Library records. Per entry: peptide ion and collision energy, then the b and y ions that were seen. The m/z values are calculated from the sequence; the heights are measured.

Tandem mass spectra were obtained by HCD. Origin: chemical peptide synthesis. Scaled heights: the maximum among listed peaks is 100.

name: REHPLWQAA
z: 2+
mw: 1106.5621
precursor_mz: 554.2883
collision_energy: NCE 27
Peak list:
  161.09(8) y_2
  286.15(4) b_2
  289.15(8) y_3
  317.18(5) b_5++
  410.22(16) b_6++
  423.21(33) b_3
  474.25(100) b_7++
  475.23(8) y_4
  476.24(1) y_8++
  509.76(63) b_8++
  520.26(1) b_4
  633.35(42) b_5
  685.37(15) y_6
  819.43(32) b_6
  822.43(1) y_7
  947.48(9) b_7
//

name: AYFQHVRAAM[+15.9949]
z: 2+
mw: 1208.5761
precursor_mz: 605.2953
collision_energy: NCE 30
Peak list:
  166.05(23) y_1
  235.11(64) b_2
  237.09(9) y_2
  308.13(5) y_3
  350.68(32) y_6++
  382.18(19) b_3
  414.71(9) y_7++
  451.74(10) b_7++
  464.23(49) y_4
  487.25(16) b_8++
  488.25(87) y_8++
  510.23(7) b_4
  522.77(34) b_9++
  563.30(49) y_5
  569.78(38) y_9++
  647.29(20) b_5
  700.36(100) y_6
  746.36(17) b_6
  828.41(43) y_7
  902.46(7) b_7
  975.48(46) y_8
  1044.54(9) b_9
//

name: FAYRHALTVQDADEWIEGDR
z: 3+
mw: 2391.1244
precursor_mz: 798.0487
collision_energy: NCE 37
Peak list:
  175.12(100) y_1
  219.11(11) b_2
  338.17(20) b_5++
  347.17(46) y_3
  373.69(60) b_6++
  430.23(35) b_7++
  476.21(42) y_4
  480.76(32) b_8++
  530.29(7) b_9++
  538.28(23) b_4
  589.29(39) y_5
  651.83(18) b_11++
  675.34(25) b_5
  744.87(10) b_13++
  746.37(37) b_6
  775.37(43) y_6
  859.46(29) b_7
  904.42(49) y_7
  960.51(24) b_8
  1019.44(42) y_8
  1059.57(17) b_9
  1090.48(37) y_9
  1205.51(52) y_10
  1302.66(9) b_11
  1333.57(21) y_11
//

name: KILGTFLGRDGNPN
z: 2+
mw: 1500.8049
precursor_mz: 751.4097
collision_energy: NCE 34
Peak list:
  133.06(24) y_1
  230.11(89) y_2
  242.19(30) b_2
  355.27(26) b_3
  412.29(4) b_4
  513.34(4) b_5
  636.86(13) b_12++
  672.31(7) y_6
  685.38(4) b_13++
  729.33(35) y_7
  842.41(28) y_8
  989.48(35) y_9
  1090.53(22) y_10
  1101.64(4) b_10
  1147.55(80) y_11
  1260.63(100) y_12
  1272.71(26) b_12
  1373.72(17) y_13
//

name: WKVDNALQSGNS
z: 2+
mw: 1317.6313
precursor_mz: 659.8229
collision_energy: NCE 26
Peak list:
  106.05(6) y_1
  220.09(39) y_2
  277.11(13) y_3
  315.18(30) b_2
  357.68(3) b_6++
  364.15(55) y_4
  414.25(13) b_3
  478.25(10) b_8++
  492.20(47) y_5
  521.77(10) b_9++
  529.28(20) b_4
  550.28(3) b_10++
  605.29(20) y_6
  607.30(24) b_11++
  643.32(17) b_5
  676.33(8) y_7
  714.36(39) b_6
  790.37(5) y_8
  827.44(73) b_7
  905.40(2) y_9
  955.50(100) b_8
  1004.46(9) y_10
  1042.53(31) b_9
  1099.55(37) b_10
  1132.56(7) y_11
  1213.60(4) b_11
//

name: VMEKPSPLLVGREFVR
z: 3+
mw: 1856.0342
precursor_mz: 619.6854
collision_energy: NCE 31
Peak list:
  175.12(5) y_1
  231.12(11) b_2
  360.16(4) b_3
  421.26(1) y_3
  593.36(4) y_10++
  636.87(4) y_11++
  685.40(100) y_12++
  749.45(12) y_13++
  813.97(22) y_14++
  879.49(3) y_15++
//

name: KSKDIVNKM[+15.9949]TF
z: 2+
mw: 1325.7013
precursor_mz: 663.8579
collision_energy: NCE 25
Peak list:
  216.13(11) b_2
  267.13(20) y_2
  344.23(20) b_3
  414.17(18) y_3
  459.26(20) b_4
  530.79(43) b_9++
  542.26(18) y_4
  556.29(18) y_9++
  572.34(28) b_5
  581.32(100) b_10++
  599.81(35) y_10++
  656.31(28) y_5
  671.41(29) b_6
  755.38(25) y_6
  785.45(23) b_7
  868.46(23) y_7
  913.55(49) b_8
  983.49(23) y_8
  1060.58(9) b_9
  1198.61(17) y_10
//

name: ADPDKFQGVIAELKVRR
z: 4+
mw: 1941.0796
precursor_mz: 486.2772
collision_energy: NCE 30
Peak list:
  175.12(4) y_1
  187.07(23) b_2
  328.88(2) y_8+++
  336.24(6) y_5++
  400.76(2) y_6++
  436.28(12) y_7++
  492.82(20) y_8++
  515.32(10) y_13+++
  542.35(3) y_9++
  553.66(13) y_14+++
  570.86(15) y_10++
  586.01(100) y_15+++
  624.35(4) y_16+++
  634.89(8) y_11++
  708.43(13) y_12++
  772.48(5) y_13++
  829.99(5) y_14++
//

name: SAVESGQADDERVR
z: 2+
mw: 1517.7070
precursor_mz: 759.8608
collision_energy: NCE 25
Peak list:
  159.08(3) b_2
  175.12(26) y_1
  258.14(13) b_3
  274.19(6) y_2
  387.19(9) b_4
  430.29(18) y_3
  474.22(8) b_5
  523.25(9) y_9++
  531.24(4) b_6
  559.33(100) y_4
  566.77(82) y_10++
  623.27(5) b_12++
  631.29(10) y_11++
  659.30(14) b_7
  672.80(5) b_13++
  674.36(56) y_5
  680.83(18) y_12++
  716.34(5) y_13++
  730.34(16) b_8
  789.38(5) y_6
  845.36(31) b_9
  860.42(6) y_7
  960.39(49) b_10
  1045.50(5) y_9
  1089.43(6) b_11
  1132.53(4) y_10
  1245.53(7) b_12
  1344.60(19) b_13
//

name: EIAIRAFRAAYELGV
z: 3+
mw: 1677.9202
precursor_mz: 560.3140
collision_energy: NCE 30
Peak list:
  118.09(24) y_1
  175.11(46) y_2
  243.13(1) b_2
  288.19(3) y_3
  550.32(1) b_10++
  631.85(6) b_11++
  683.39(3) y_12++
  696.38(100) b_12++
  718.90(13) y_13++
  752.92(48) b_13++
  775.45(1) y_14++
  781.43(61) b_14++
//

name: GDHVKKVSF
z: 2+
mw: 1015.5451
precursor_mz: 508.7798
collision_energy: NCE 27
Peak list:
  166.09(13) y_1
  253.12(39) y_2
  310.11(29) b_3
  333.19(3) b_6++
  352.19(3) y_3
  382.72(16) b_7++
  409.18(19) b_4
  422.76(100) y_7++
  426.24(45) b_8++
  480.28(14) y_4
  537.28(5) b_5
  608.38(27) y_5
  665.37(9) b_6
  707.45(22) y_6
  764.44(27) b_7
  851.47(4) b_8
//

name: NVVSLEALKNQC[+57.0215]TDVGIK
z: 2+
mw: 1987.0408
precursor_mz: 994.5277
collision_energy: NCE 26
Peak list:
  214.12(50) b_2
  313.19(50) b_3
  317.22(75) y_3
  416.29(75) y_4
  713.38(50) b_7
  826.47(25) b_8
  838.44(50) y_15++
  887.97(75) y_16++
  1034.49(100) y_9
  1162.59(75) y_10
  1275.67(25) y_11
  1346.71(50) y_12
  1475.75(50) y_13
  1572.77(50) b_14
  1675.87(25) y_15
//

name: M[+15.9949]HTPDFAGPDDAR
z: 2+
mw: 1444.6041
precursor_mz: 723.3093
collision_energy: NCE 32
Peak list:
  175.12(4) y_1
  246.16(42) y_2
  285.10(72) b_2
  361.18(9) y_3
  386.15(33) b_3
  530.74(2) y_10++
  573.26(3) y_5
  581.26(1) y_11++
  630.28(11) y_6
  649.79(2) y_12++
  701.32(7) y_7
  745.30(1) b_6
  848.39(25) y_8
  963.42(5) y_9
  1060.47(100) y_10
  1161.52(24) y_11
  1200.46(1) b_11
  1298.58(2) y_12
//

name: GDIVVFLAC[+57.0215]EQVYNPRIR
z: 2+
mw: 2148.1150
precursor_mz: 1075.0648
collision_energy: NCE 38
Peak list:
  173.06(1) b_2
  175.12(27) y_1
  286.14(100) b_3
  288.20(8) y_2
  385.21(70) b_4
  484.28(28) b_5
  541.36(19) y_4
  631.34(10) b_6
  655.40(5) y_5
  667.84(2) y_10++
  703.35(6) y_11++
  744.43(2) b_7
  759.90(7) y_12++
  818.46(9) y_6
  833.43(14) y_13++
  882.96(11) y_14++
  917.53(4) y_7
  932.50(7) y_15++
  989.04(31) y_16++
  1045.59(10) y_8
  1174.63(4) y_9
  1334.66(8) y_10
  1405.70(10) y_11
  1518.78(5) y_12
  1665.85(4) y_13
//